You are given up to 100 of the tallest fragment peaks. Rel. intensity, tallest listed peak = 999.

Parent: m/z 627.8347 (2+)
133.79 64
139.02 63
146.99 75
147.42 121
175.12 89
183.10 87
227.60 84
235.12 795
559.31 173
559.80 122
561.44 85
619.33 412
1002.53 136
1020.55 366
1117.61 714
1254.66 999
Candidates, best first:
1. HPTC(cam)LETIKR, highly likely, 90%
PTMs: carbamidomethylation on C4
Calculated monoisotopic mass: 1253.6550 Da
Mass error: -0.2 ppm
Explained intensity: 61%
Bonds covered: 3 of 9
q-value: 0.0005
Order not shown by the fragments: T3-K9
Peak identities: y1 (175.12); b2 (235.12); y9^2 (559.31); p-NH3^2 (619.33); y8-H2O (1002.53); y8 (1020.55); y9 (1117.61)

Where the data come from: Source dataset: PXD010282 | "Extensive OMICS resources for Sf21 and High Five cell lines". The study's record names Spodoptera frugiperda and Trichoplusia ni. Sample details: strain: High Five; material: cells; extract: tryptic peptides, high pH reversed-phase prefractionated; method: MaxQuant Andromeda peak list, HCD FTMS. The protease here was trypsin. Note that fragments of known charge are reported as if singly charged.